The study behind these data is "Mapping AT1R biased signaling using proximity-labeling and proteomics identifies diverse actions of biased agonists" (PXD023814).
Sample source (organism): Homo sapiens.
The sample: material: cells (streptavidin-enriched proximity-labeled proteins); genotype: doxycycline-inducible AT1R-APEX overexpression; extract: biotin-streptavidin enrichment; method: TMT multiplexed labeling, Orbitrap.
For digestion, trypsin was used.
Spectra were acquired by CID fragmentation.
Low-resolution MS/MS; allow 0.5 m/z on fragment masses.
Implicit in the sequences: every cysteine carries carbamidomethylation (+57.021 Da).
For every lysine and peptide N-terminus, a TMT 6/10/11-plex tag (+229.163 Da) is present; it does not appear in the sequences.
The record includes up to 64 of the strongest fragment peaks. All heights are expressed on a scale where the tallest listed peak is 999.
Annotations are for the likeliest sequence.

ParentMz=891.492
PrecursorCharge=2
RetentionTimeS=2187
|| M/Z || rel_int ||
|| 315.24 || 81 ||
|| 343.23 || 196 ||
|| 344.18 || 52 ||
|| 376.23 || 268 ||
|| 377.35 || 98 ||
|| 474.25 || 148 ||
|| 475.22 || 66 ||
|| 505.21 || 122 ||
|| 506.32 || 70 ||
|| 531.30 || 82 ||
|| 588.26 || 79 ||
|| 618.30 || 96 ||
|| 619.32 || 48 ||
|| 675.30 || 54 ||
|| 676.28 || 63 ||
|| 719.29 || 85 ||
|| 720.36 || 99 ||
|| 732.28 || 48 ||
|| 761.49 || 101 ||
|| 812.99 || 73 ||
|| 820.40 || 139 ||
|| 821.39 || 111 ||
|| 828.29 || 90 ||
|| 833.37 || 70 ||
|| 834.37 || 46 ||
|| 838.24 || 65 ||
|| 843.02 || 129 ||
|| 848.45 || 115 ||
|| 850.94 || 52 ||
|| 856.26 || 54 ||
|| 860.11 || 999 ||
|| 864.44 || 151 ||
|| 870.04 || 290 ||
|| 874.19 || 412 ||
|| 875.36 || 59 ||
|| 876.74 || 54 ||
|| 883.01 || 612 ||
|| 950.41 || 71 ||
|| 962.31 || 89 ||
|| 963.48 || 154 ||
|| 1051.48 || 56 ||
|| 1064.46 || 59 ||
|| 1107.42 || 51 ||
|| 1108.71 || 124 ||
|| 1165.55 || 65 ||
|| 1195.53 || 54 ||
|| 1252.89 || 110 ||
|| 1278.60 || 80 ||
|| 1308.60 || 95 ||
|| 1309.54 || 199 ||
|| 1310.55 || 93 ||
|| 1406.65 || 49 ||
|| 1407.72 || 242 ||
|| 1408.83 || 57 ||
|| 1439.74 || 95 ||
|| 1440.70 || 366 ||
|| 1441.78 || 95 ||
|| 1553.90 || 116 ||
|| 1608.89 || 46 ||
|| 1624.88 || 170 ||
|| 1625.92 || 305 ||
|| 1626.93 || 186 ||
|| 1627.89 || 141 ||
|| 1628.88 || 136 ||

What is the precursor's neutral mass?
Taking the proton mass 1.00728 off the m/z and then multiplying by 2 gives 1780.969 Da.

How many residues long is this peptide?
It has 13 residues.

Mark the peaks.
m/z 376.23: y1
m/z 343.23: b1
m/z 474.25: b2
m/z 820.40: y5
m/z 505.21: y2
m/z 720.36: y12^2+
m/z 377.35: y1 M+1
m/z 618.30: y3
m/z 1439.74: y12
m/z 1308.60: y11
m/z 962.31: b8
m/z 719.29: y4
m/z 531.30: b3
m/z 315.24: a1
m/z 588.26: b4
m/z 833.37: b7
m/z 675.30: b5
m/z 1406.65: b12
m/z 619.32: y3 M+1
m/z 732.28: b6
m/z 834.37: b7 M+1

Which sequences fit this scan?
1. IMGGSGTETTLEK (confidence 99%)

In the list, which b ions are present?
b1, b2, b3, b4, b5, b6, b7, b8 and b12.